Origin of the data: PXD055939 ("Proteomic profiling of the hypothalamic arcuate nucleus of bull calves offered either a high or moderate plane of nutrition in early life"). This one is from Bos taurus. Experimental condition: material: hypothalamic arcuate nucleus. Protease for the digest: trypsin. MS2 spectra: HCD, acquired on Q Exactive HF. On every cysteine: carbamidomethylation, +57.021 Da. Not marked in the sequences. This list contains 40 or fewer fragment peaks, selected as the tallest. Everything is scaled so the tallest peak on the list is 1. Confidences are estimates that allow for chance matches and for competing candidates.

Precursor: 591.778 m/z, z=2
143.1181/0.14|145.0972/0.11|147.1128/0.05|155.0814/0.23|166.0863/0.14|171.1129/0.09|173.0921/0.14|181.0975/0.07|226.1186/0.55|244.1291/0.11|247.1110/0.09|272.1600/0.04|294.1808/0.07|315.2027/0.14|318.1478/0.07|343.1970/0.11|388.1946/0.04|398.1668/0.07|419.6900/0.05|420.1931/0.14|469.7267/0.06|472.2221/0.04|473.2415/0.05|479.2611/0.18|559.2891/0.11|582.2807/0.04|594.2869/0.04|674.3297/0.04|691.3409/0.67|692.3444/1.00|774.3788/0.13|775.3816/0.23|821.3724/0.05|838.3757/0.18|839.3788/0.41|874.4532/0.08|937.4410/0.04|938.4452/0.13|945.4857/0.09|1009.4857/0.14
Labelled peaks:
y1 +K 147.1128
y2 +F 294.1808
b2 +VA 171.1129
a2 143.1181
Best match: VAQDNM[Oxidation]DVFK (90%)
Modified residues: oxidation on M6 | Theoretical neutral mass: 1181.5387 Da | Matched intensity: 6% | Bond coverage: 3 of 9 | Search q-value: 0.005 | Precursor neutral mass: 1181.541 Da | Stretches of unproven order: V1-A2, Q3-V8
Likely co-fragmented peptide: ATAVM[Oxidation]PDGQFK/2 at m/z 590.79, with b2 173.0921, b3 244.1291, b4 343.1970, y4 479.2611, y5 594.2869, y6 691.3409, y7 838.3757, y8 937.4410